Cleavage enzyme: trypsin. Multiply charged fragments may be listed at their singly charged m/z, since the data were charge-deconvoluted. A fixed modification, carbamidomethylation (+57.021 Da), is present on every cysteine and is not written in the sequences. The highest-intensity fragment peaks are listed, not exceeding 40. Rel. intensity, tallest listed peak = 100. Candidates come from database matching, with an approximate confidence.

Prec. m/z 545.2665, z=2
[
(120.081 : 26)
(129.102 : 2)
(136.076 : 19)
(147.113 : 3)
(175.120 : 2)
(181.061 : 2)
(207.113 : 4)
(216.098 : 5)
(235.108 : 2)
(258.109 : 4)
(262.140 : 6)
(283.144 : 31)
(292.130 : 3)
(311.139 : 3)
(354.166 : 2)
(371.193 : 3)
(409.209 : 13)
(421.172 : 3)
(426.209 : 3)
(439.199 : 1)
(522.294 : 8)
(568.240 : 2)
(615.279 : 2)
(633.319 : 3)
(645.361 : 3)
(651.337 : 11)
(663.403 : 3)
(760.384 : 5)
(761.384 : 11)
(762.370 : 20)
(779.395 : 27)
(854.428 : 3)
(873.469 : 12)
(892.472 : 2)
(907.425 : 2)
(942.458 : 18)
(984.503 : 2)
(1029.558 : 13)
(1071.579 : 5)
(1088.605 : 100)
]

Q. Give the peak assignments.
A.
m/z 147.113: y1
m/z 262.140: y2
m/z 409.209: y3
m/z 522.294: y4
m/z 651.337: y5
m/z 779.395: y6
m/z 942.458: y7
m/z 311.139: b2
m/z 439.199: b3
m/z 568.240: b4
m/z 129.102: y1-H2O
m/z 633.319: y5-H2O
m/z 761.384: y6-H2O
m/z 762.370: y6-NH3
m/z 283.144: a2
m/z 258.109: int. QE
m/z 292.130: int. YQ
m/z 371.193: int. QEI
m/z 421.172: int. YQE
m/z 120.081: Imm-F
m/z 136.076: Imm-Y

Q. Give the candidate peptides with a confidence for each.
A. FYQEIFDK
Reliability: 99%

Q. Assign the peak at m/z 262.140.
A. m/z 262.140 is due to y2, that is, the last 2 residues (DK), charge 1+.

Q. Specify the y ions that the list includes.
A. y1, y2, y3, y4, y5, y6 and y7.